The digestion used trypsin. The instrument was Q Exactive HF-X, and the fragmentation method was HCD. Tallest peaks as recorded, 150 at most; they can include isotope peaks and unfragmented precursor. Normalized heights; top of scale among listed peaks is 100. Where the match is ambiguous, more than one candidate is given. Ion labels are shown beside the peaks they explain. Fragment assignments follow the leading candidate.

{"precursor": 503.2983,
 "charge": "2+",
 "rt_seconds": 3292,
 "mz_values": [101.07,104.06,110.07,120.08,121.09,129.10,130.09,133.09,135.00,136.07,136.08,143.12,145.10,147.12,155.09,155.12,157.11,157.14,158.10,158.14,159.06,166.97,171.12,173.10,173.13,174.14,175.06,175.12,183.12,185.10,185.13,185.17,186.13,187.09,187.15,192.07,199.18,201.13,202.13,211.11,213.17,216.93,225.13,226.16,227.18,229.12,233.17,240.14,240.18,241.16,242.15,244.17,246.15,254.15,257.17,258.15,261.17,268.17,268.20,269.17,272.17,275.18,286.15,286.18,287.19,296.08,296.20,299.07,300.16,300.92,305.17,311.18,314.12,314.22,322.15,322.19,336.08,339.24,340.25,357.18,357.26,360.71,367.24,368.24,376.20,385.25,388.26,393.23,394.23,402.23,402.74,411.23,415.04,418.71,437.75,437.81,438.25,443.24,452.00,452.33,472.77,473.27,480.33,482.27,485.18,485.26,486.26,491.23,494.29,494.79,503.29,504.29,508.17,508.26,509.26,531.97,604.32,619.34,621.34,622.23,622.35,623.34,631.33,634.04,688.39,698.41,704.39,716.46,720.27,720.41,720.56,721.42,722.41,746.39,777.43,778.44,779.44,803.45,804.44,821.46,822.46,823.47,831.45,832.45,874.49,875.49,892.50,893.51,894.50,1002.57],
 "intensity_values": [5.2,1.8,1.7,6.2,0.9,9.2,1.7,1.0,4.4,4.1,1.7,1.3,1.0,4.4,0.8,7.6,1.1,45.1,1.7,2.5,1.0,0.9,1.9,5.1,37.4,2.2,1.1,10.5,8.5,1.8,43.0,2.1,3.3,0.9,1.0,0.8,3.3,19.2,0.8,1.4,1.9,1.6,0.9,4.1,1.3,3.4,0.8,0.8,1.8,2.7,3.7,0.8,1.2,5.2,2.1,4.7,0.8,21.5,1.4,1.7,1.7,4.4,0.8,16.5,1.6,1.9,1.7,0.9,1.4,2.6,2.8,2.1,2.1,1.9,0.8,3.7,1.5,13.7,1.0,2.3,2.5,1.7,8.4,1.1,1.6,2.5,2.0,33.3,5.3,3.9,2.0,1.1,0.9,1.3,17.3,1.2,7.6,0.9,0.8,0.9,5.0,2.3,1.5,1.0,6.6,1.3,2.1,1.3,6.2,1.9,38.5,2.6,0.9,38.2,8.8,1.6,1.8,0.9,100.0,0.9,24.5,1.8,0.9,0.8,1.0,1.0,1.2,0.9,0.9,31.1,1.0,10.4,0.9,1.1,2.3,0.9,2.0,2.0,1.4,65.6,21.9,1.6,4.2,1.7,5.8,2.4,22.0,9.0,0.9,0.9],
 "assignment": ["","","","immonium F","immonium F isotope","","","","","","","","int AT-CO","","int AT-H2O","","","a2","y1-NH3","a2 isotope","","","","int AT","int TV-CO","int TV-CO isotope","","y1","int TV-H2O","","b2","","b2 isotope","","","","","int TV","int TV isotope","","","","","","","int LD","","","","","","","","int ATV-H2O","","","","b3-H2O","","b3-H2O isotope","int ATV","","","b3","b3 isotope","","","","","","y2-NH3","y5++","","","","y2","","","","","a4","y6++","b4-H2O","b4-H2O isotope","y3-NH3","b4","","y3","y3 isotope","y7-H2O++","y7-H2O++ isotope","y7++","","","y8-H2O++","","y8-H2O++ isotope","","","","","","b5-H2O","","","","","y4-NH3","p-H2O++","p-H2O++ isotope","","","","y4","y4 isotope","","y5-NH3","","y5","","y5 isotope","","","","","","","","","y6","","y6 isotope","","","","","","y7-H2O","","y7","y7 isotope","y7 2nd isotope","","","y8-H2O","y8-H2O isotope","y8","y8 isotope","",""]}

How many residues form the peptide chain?
Residue count: 9.

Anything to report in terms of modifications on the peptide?
No, nothing to report.

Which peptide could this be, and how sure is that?
LATVLDAFR [99%]